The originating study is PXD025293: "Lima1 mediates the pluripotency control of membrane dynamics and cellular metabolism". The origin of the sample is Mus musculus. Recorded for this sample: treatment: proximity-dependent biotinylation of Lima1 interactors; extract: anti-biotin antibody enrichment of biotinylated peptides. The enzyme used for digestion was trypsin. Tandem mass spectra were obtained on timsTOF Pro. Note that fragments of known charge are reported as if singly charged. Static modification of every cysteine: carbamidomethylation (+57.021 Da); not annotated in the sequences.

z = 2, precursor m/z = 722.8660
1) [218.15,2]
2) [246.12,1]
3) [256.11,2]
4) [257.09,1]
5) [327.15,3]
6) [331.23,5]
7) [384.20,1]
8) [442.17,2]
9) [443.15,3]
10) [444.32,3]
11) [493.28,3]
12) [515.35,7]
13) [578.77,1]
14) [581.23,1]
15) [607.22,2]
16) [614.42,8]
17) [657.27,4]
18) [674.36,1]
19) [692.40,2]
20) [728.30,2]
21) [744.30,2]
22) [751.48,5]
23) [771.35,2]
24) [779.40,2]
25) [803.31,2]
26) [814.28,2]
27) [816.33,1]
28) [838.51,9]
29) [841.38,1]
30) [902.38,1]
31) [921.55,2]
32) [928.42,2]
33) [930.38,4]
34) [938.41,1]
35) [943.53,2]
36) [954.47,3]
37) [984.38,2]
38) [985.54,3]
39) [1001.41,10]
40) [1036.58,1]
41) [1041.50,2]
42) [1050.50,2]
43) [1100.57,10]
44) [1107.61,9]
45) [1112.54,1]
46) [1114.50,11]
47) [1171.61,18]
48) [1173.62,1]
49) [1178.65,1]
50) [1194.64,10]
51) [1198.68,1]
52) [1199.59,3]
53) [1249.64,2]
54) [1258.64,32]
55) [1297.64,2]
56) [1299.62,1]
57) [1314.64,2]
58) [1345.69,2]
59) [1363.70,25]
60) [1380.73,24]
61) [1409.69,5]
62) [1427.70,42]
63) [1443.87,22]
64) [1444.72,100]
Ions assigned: [(218.15, "y_2 +AK"), (331.23, "y_3 +L"), (444.32, "y_4 +L"), (515.35, "y_5 +A"), (614.42, "y_6 +V"), (751.48, "y_7 +H"), (838.51, "y_8 +S"), (985.54, "y_9 +M(+15.99)"), (493.28, "y_9 2+"), (1100.57, "y_10 +D"), (1171.61, "y_11 +A"), (1258.64, "y_12 +S"), (607.22, "b_5"), (930.38, "b_8 +SHV"), (1001.41, "b_9 +A"), (1114.50, "b_10 +L"), (921.55, "y_9-CH4SO"), (1036.58, "y_10-CH4SO"), (1107.61, "y_11-CH4SO"), (1194.64, "y_12-CH4SO"), (256.11, "b_2-H2O"), (327.15, "b_3-H2O"), (442.17, "b_4-H2O"), (1050.50, "b_10-CH4SO"), (246.12, "a_2"), (902.38, "a_8"), (1444.72, "precursor")]
Assignment: WSADM(+15.99)SHVALLAK, probability 99%
Elemental formula: C64H101N17O19S
Theoretical neutral mass: 1443.7180 Da
Share of listed intensity explained: 60%
Backbone bonds with an ion: 11 of 12
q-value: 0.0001
From protein: Coatomer subunit alpha (Copa, Q8CIE6)
Position in protein: 496-508
Taxon: Mus musculus
Stretches of unproven order: A12-K13